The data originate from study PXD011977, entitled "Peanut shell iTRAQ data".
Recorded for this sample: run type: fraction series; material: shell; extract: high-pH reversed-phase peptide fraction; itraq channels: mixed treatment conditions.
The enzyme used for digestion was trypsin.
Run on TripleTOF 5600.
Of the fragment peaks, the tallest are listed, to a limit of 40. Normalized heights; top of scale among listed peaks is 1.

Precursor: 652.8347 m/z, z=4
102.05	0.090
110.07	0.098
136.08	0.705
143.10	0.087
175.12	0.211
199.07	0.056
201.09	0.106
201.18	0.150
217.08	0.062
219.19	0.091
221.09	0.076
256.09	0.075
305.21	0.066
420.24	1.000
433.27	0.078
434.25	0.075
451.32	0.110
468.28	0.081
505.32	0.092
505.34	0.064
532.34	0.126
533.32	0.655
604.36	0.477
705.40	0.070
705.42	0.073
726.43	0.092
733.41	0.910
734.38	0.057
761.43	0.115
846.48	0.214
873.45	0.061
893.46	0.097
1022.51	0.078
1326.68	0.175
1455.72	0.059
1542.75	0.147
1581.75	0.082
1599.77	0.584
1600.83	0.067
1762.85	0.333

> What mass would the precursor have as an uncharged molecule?
Computed: 2607.310 Da. Method: (m/z − 1.00728) × 4.

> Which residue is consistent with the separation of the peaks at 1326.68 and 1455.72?
Delta = 129.04; match: glutamate (E) (residue mass 129.04).

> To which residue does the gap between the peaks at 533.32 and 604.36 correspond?
Observed difference: 71.04. Matching residue: alanine (A). Residue mass: 71.04.

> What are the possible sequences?
[iTRAQ8plex]-DIAELYGSESSLEAIEEHRR
ID confidence: very strong

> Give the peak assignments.
ion	m/z
immonium E	102.05
immonium H	110.07
immonium Y	136.08
y_1	175.12
internal SE-H2O	199.07
internal AE	201.09
internal SE	217.08
internal YG	221.09
b_1	420.24
y_3	468.28
a_2	505.32
b_2	533.32
b_3	604.36
b_4	733.41
b_5	846.48
y_7-NH3	893.46
y_8-NH3	1022.51
y_11	1326.68
y_12	1455.72
y_13	1542.75
y_14-H2O	1581.75
y_14	1599.77
y_15	1762.85

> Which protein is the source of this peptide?
GS catalytic domain-containing protein (Ahy_A02g005534, A0A445E722), residues 59 to 78.

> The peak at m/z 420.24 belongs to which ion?
m/z 420.24: b_1, the first residue (D), charge 1+.

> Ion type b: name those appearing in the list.
b1, b2, b3, b4 and b5.

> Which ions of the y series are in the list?
y1, y3, y11, y12, y13, y14 and y15.